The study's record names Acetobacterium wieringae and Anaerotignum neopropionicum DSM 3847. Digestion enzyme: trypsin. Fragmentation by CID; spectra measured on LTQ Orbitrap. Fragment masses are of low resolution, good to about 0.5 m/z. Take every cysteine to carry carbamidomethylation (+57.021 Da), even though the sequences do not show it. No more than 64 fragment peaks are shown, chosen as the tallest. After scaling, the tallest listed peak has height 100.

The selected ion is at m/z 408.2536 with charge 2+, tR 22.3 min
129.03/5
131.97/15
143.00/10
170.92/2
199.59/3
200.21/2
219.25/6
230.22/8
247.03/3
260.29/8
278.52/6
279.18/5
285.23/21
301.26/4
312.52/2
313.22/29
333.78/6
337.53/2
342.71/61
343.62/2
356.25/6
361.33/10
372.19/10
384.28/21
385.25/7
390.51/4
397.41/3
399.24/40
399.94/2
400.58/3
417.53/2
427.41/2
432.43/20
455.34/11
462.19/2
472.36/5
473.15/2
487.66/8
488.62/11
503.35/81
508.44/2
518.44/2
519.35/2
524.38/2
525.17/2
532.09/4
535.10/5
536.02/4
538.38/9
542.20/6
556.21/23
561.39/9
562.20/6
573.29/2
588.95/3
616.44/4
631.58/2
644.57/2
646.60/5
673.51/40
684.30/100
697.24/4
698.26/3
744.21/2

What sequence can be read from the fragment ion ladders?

The 2+ precursor ion, m/z 408.2536, has neutral mass 814.493 Da.

Stepping through the y ions from the C-terminus, beginning from water plus a proton (19.018):
y2 260.29: +241.27 = maybe K/Q + L/I; order not shown
y3 361.33: +101.04 = T
y4 432.43: +71.10 = A
y5 503.35: +70.92 = A
y6 616.44: +113.09 = L/I
y7 673.51: +57.07 = G
Mass difference, last y ion to MH+: 141.99 = a gap consistent with A + A

Starting from a proton (1.007), the b series reads from the N-terminus:
b2 143.00: +141.99 = a gap consistent with A + A
b4 313.22: +170.22 = maybe A + V, or G + L/I; order not shown
b5 384.28: +71.06 = A
b6 455.34: +71.06 = A
b7 556.21: +100.87 = T
b8 684.30: +128.09 = K/Q
The whole peptide (MH+ - H2O) lies 113.19 above the last b ion, matching L/I

Reading, N- to C-terminus: [141.99]GLAAT(K/Q)L (unresolved stretches are given as masses). Each L may be isoleucine.

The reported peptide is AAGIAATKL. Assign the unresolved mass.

AA weighs 142.074, for the gap of 141.99.
Total: 814.491 Da calculated, 814.493 Da from the precursor.

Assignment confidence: high, 99%
Peak labels:
143.00  b2
260.29  y2
285.23  a4
313.22  b4
342.71  b8++
356.25  a5
361.33  y3
384.28  b5
385.25  b5 iso1
399.24  prec-H2O++
432.43  y4
455.34  b6
503.35  y5
538.38  b7-H2O
556.21  b7
616.44  y6
673.51  y7
684.30  b8